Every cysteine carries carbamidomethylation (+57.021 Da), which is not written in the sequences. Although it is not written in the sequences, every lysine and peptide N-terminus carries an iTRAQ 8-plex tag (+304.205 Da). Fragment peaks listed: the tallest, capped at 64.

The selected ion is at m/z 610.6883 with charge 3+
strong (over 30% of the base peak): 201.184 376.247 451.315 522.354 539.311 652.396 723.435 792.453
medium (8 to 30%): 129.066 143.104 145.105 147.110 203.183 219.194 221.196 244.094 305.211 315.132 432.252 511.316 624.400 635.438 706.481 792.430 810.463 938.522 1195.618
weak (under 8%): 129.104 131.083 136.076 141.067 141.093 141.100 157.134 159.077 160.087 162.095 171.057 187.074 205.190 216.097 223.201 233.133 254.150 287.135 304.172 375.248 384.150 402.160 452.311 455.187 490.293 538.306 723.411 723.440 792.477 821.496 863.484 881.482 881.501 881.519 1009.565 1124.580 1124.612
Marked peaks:
ion	m/z
y1 +K	451.32
y2 +A	522.35
y3 +L	635.44
y4 +A	706.48
y5 +D	821.50
b1 +A	376.25
b2 +Y	539.31
b3 +I	652.40
b4 +A	723.44
b5 +S	810.46
b6 +A	881.50
b7 +G	938.52
b8 +A	1009.57
b9 +D	1124.58
b10 +A	1195.62
b5-H2O	792.45
b6-H2O	863.48
a2	511.32
a3	624.40
internal AG	129.07
internal AS-H2O	141.07
internal AS	159.08
internal SAG	216.10
internal GAD	244.09
internal ASAG	287.14
internal AGAD	315.13
imm(Y)	136.08
tag ion	305.21
First choice: AYIASAGADALAK [very strong]
Calculated monoisotopic mass: 1829.0508 Da
Intensity explained: 70%
Cleavages seen: 12 of 12
Source protein: Striatin-3 (Strn3, Q9ERG2)
Position in protein: 781-793
Organism: Mus musculus

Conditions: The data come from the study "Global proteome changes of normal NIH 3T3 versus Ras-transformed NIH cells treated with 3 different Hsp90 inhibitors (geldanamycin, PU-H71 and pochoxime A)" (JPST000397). Sample species: Mus musculus. The sample: material: cultured fibroblast cells; time: 24 h treatment; medium: DMEM with 10% fetal bovine serum; mixed in run: normal NIH-3T3 and Ras-transformed NIH-3T3 cells treated with vehicle (DMSO), geldanamycin, PU-H71 or pochoxime A. Digest: trypsin. For these measurements the instrument was TripleTOF 5600.